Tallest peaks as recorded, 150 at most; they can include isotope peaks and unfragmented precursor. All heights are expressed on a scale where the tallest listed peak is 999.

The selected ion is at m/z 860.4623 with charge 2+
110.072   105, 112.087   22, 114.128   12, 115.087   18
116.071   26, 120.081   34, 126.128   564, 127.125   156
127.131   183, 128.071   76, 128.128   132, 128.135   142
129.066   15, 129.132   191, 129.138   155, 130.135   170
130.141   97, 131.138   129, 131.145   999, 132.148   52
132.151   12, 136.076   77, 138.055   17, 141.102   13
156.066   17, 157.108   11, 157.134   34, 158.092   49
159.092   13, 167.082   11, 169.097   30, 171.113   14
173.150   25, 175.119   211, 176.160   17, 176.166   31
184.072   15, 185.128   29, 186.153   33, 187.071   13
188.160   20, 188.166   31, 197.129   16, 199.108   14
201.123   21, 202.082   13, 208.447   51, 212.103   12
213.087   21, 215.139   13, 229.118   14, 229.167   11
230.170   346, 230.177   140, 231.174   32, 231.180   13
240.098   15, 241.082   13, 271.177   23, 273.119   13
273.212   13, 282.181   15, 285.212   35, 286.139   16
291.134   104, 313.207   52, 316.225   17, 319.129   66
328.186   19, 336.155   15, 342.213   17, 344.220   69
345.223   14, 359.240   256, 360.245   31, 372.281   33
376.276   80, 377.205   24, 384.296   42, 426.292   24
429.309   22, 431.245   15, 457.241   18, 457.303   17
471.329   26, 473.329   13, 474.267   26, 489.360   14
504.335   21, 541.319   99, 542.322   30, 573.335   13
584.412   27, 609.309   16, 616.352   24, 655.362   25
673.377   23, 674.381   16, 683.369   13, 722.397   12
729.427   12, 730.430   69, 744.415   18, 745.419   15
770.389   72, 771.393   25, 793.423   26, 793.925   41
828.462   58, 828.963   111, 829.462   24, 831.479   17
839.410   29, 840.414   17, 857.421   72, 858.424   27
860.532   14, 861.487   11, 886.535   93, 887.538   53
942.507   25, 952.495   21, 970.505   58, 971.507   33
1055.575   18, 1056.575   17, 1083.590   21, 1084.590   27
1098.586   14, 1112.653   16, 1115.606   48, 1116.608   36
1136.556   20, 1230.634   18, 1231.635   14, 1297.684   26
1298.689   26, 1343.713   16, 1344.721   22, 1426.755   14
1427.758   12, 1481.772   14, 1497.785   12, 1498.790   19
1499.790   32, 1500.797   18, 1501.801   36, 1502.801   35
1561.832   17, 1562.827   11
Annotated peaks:
112.087 immonium R-NH3
126.128 reporter
127.125 reporter
127.131 reporter
128.128 reporter
128.135 reporter
129.132 reporter
129.138 reporter
130.135 reporter
130.141 reporter
131.138 reporter
131.145 reporter
132.148 reporter 13C
157.108 y1-H2O
158.092 y1-NH3
175.119 y1
230.170 whole tag
231.174 whole tag 13C
271.177 y2-NH3
286.139 internal-VDA
328.186 internal-LVD
342.213 y3-NH3
359.240 y3
360.245 y3 13C
377.205 b1
426.292 b2-CH4SO
457.241 y4-NH3
474.267 y4
541.319 b3-CH4SO
542.322 b3-CH4SO 13C
573.335 y5
655.362 b4-CH4SO
770.389 b5-CH4SO
771.393 b5-CH4SO 13C
828.462 precursor-CH4SO++
828.963 precursor-CH4SO++ 13C
829.462 precursor-CH4SO++ 13C2
857.421 b6-CH4SO
858.424 b6-CH4SO 13C
886.535 y8
887.538 y8 13C
970.505 b7-CH4SO
971.507 b7-CH4SO 13C
1083.590 b8-CH4SO
1084.590 b8-CH4SO 13C
1098.586 y10-NH3
1115.606 y10
1116.608 y10 13C
1230.634 y11
1231.635 y11 13C
1297.684 b10-CH4SO
1298.689 b10-CH4SO 13C
1343.713 y12
1344.721 y12 13C
Proposed sequence: (tmt)-M(ox)LDNDSILVDAIR, probability 0.99
Calculated mass: 1718.9076 Da; Mass error: +1.4 ppm; Cleavages seen: 8 of 12; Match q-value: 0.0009; From protein: CCR4-NOT transcription complex subunit 3 (CNOT3, O75175); Protein positions: 189-201; Order taken from the database: N4-D5, S6-L8, A11-I12

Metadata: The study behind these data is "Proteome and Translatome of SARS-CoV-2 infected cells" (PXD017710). The specimen is from Homo sapiens. Protease: trypsin. Instrument used: Q Exactive HF. Fragmentation used: HCD.